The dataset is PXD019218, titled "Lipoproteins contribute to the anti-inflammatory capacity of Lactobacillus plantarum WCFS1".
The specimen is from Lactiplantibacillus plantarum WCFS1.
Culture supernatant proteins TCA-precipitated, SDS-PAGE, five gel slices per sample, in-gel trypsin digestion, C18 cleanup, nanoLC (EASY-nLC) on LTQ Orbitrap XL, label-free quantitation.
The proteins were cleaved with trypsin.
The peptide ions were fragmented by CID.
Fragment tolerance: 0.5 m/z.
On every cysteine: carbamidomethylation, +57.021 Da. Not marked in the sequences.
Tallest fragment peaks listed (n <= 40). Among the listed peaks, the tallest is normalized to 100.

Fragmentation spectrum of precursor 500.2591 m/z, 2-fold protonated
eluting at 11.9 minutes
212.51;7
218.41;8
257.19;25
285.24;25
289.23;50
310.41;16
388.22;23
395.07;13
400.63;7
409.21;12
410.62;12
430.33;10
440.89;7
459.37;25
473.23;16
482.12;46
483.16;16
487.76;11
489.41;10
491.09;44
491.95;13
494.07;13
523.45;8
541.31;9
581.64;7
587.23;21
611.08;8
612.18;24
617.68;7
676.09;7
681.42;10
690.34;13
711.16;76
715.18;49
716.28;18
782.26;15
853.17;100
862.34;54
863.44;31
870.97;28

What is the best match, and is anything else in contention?
[Gln->pyro-Glu]-QATEQAVAAK, very high, 99%

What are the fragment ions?
mz,ion
853.17,b9
711.16,b7
289.23,y3
491.09,parent-H2O 2+
459.37,y5
612.18,b6
388.22,y4
587.23,y6
782.26,b8
395.07,b4-H2O
409.21,y8 2+
541.31,b5

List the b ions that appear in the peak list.
b5, b6, b7, b8 and b9.